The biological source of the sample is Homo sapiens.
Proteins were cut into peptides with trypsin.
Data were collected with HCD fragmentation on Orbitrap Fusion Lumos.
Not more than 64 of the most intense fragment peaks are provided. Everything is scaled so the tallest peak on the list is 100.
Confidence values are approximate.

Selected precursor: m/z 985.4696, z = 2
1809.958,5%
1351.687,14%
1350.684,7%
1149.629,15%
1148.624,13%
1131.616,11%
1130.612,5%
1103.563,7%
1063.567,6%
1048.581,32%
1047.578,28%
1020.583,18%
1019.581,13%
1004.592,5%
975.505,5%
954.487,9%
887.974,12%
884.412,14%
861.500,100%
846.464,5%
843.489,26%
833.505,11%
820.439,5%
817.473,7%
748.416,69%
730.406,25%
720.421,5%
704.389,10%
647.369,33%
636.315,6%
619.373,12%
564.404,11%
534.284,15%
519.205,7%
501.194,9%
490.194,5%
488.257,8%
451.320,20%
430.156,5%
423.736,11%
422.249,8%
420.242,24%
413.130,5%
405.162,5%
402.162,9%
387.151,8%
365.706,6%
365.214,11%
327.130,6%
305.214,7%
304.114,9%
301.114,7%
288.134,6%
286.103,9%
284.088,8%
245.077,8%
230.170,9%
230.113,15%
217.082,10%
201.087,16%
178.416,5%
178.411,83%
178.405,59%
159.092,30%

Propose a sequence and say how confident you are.
1) [+304.2071]-DNLTLWTSDTQGDEA (prob. 0.99)

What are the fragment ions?
861.500: b_5+, 748.416: b_4+, 647.369: b_3+, 1048.581: b_6+ iso1, 159.092: immonium W, 1047.578: b_6+, 843.489: b_5-H2O+, 730.406: b_4-H2O+, 420.242: b_1+, 201.087: y_2-H2O+, 1149.629: b_7+ iso1, 534.284: b_2+, 230.113: internal TQ, 1148.624: b_7+, 1019.581: a_6+, 619.373: a_3+, 833.505: a_5+, 217.082: internal DT, 304.114: internal TSD, 286.103: internal TSD-H2O, 402.162: internal DTQG, 501.194: y_5-H2O+, 245.077: internal DE, 301.114: internal QGD, 305.214: whole tag, 519.205: y_5+, 1350.684: b_9+, 288.134: internal WT, 405.162: internal TSDT, 1130.612: b_7-H2O+, 490.194: internal WTSD, 430.156: internal QGDE, 720.421: a_4+

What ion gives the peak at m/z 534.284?
mz=534.284; ion=b_2+; description=the first 2 residues (DN), charge 1+